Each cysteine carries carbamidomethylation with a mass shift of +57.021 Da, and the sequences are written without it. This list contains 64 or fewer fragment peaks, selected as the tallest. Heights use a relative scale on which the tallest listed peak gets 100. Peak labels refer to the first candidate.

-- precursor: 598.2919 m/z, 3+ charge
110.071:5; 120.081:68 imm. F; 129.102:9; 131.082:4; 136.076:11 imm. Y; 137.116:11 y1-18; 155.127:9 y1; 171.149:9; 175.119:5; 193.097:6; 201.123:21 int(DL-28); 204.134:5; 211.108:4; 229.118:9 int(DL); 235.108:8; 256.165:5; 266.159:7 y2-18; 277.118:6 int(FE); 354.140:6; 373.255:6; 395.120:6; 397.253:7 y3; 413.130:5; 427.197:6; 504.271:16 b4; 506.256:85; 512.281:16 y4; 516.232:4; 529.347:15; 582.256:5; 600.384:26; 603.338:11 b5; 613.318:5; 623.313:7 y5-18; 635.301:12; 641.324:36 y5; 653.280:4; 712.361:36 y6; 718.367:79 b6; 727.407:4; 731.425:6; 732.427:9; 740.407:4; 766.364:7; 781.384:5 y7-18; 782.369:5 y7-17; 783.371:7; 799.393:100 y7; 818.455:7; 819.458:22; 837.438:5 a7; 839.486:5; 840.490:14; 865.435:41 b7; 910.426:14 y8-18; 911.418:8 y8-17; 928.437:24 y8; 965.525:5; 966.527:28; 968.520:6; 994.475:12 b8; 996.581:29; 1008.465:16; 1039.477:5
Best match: K[Label:13C(6)15N(2)]FGYVDFESAEDLEK[Label:13C(6)15N(2)]
Assignment confidence: almost certain
Calculated mass: 1791.8538 Da
Intensity explained: 57%
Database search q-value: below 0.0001
Protein match: Nucleolin (NCL, P19338)
Protein positions: 348-362
Protein's organism: Homo sapiens

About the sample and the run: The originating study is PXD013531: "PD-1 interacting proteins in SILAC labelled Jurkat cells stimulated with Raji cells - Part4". organism=Homo sapiens. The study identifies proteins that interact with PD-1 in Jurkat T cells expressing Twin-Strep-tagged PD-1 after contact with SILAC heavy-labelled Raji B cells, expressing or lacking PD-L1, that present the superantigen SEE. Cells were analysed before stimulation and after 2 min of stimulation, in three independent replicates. Sample conditions: strain: Jurkat T cells with heavy-labelled Raji B cells; material: PD-1-OST affinity-purified complexes from cell lysate; extract: Strep-Tactin affinity purification. Protease used: trypsin. Run on Orbitrap Fusion Lumos. The software merged each recognised isotope cluster into one peak at charge 1.